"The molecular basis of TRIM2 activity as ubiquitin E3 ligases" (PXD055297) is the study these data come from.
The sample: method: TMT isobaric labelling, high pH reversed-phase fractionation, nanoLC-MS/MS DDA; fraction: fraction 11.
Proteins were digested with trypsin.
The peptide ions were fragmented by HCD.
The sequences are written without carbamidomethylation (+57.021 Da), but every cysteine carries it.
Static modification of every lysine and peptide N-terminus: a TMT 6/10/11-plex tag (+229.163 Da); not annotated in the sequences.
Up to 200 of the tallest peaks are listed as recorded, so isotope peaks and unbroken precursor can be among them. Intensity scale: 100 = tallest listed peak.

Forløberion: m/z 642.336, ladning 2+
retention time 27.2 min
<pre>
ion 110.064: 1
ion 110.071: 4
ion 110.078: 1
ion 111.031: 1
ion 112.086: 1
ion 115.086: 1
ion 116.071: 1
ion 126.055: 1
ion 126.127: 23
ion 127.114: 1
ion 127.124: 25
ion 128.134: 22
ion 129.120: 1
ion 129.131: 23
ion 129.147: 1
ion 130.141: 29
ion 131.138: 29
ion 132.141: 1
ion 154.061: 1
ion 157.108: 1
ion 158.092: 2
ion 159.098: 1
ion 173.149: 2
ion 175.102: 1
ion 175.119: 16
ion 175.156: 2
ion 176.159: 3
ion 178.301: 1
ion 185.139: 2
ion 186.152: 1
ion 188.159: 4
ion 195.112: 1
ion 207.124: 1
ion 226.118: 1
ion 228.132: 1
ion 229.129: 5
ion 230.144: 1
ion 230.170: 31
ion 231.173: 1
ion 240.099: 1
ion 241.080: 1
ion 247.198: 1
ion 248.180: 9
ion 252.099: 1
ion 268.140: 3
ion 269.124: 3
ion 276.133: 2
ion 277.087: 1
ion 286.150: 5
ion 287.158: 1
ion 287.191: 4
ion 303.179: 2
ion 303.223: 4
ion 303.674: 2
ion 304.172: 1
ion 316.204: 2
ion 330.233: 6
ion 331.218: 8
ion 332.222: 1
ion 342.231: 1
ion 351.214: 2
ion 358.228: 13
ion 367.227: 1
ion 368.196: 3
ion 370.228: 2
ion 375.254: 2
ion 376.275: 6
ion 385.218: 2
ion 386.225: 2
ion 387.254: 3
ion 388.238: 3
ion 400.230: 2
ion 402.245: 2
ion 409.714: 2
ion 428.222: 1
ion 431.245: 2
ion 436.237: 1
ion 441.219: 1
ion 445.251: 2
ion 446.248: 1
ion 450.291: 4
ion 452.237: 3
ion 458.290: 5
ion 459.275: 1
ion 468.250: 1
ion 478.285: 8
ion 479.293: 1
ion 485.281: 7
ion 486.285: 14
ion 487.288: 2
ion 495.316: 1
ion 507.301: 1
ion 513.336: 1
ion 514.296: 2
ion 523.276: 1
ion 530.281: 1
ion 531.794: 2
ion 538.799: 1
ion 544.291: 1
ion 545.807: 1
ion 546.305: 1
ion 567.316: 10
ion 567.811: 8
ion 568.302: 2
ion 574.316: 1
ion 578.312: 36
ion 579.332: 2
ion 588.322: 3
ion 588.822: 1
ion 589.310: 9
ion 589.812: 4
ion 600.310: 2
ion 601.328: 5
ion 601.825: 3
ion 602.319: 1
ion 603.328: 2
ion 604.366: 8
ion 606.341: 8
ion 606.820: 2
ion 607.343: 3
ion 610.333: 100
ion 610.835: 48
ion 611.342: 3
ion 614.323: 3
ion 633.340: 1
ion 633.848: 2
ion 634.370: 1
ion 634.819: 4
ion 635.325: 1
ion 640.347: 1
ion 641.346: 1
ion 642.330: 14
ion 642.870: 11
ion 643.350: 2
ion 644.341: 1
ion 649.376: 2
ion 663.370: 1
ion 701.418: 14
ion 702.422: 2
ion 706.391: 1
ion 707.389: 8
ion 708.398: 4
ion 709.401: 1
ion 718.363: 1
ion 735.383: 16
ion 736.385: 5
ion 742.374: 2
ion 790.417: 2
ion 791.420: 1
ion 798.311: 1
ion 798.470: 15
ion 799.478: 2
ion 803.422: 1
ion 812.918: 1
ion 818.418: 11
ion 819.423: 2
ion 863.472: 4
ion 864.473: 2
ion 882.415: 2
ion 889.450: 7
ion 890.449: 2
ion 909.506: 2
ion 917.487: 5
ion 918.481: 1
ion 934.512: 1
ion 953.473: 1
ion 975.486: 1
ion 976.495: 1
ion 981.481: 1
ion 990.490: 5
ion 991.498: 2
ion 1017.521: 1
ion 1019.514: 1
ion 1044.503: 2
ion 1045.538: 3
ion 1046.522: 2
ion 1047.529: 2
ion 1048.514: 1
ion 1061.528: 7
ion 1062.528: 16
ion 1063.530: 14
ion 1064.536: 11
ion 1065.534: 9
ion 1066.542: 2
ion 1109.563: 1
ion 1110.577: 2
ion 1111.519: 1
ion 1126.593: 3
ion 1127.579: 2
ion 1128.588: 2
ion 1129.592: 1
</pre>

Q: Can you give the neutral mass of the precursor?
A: 1282.657 Da [(m/z − 1.00728) × 2].

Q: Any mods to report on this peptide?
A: Yes, record oxidation on M5.

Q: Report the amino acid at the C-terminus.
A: It is arginine (R).

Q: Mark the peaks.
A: y1 +R (175.12); y2 +Q (303.18); y3 +V (402.25); b1 +T (331.22); b2 +F (478.29); b3 +Q (606.34); b4 +E (735.38); b5 +M[Oxidation] (882.42); b6 +V (981.48); b7 +Q (1109.56); y1-H2O (157.11); y1-NH3 (158.09); y2-NH3 (286.15); y3-NH3 (385.22); y4-CH4SO (485.28); y5-CH4SO (614.32); y7-CH4SO (889.45); b3-NH3 (589.31); b4-NH3 (718.36); b5-CH4SO (818.42); b6-CH4SO (917.49); a1 (303.22); a2 (450.29); a4 (707.39); precursor-CH4SO++ (610.33); precursor++ (642.33); Imm-R-NH3 (112.09); tag ion (230.17); reporter (126.13); reporter (127.12); reporter (128.13); reporter (129.13); reporter (130.14); reporter (131.14); reporter isotope (132.14); tag ion isotope (231.17); b1 isotope (332.22); b3 isotope (607.34); precursor-CH4SO++ isotope (610.84); precursor-CH4SO++ 2nd isotope (611.34); a4 isotope (708.40); a4 2nd isotope (709.40); b4 isotope (736.39); b5-CH4SO isotope (819.42); y7-CH4SO isotope (890.45)

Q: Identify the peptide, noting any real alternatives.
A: TFQEM[Oxidation]VQR [99%]

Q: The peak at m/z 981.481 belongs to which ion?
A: For m/z 981.481, the assignment is b6: the first 6 residues (TFQEMV), charge 1+.

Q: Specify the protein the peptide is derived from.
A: Anaphase-promoting complex subunit 2 (Anapc2, Q8BZQ7, Mus musculus), residues 183 to 190.

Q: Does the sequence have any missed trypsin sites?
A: It has none.

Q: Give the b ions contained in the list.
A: b1, b2, b3, b4, b5, b6 and b7.